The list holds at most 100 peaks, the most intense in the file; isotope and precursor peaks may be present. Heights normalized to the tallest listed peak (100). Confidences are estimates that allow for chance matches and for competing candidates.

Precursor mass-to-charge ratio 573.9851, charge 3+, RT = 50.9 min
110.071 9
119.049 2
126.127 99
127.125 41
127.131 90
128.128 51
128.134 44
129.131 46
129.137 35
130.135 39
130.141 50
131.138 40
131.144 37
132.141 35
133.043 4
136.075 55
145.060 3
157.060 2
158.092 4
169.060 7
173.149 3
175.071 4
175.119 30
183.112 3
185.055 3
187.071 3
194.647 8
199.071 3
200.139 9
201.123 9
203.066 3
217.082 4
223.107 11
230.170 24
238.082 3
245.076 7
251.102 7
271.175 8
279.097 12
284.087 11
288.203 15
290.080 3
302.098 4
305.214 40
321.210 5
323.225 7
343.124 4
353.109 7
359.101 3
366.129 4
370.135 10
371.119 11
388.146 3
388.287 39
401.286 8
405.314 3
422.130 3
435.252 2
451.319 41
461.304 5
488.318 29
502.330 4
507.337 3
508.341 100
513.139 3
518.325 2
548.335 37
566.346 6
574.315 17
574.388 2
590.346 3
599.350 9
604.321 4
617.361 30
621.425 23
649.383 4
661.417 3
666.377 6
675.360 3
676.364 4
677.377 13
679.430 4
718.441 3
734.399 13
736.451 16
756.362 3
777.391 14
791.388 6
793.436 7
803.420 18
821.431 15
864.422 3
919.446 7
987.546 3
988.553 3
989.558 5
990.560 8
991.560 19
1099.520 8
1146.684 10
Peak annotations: y1 = 451.319; y2 = 508.341; y3 = 621.425; y4 = 736.451; b2 = 548.335; b3 = 677.377; b4 = 734.399; b5 = 821.431; b7 = 1099.520; y4-H2O = 718.441; b5-H2O = 803.420; a1 = 405.314; a3 = 649.383; a5 = 793.436; internal DEG-H2O = 284.087; internal DEG = 302.098; internal SYD = 366.129; imm Y = 136.075; whole tag = 305.214; tag reporter = 126.127; tag reporter = 127.125; tag reporter = 127.131; tag reporter = 128.128; tag reporter = 128.134; tag reporter = 129.131; tag reporter = 129.137; tag reporter = 130.135; tag reporter = 130.141; tag reporter = 131.138; tag reporter = 131.144; tag reporter = 132.141
Possible identities:
#1 K(tmtpro)DEGSYDLGK(tmtpro): 0.99
Molecular formula: C63[13C]14H124N14[15N]4O25; Theoretical neutral mass: 1718.9336 Da; Error: -0.1 ppm; Backbone bonds with an ion: 8 of 9; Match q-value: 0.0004; Source protein: Syndecan-4 (Sdc4, O35988); Protein positions: 175-184; Taxon: Mus musculus; Stretches of unproven order: K1-D2

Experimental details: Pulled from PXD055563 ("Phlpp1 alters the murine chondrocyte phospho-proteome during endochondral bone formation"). Organism: Mus musculus. Digestion protease: trypsin. Measurements were performed with Orbitrap Fusion Lumos as the instrument.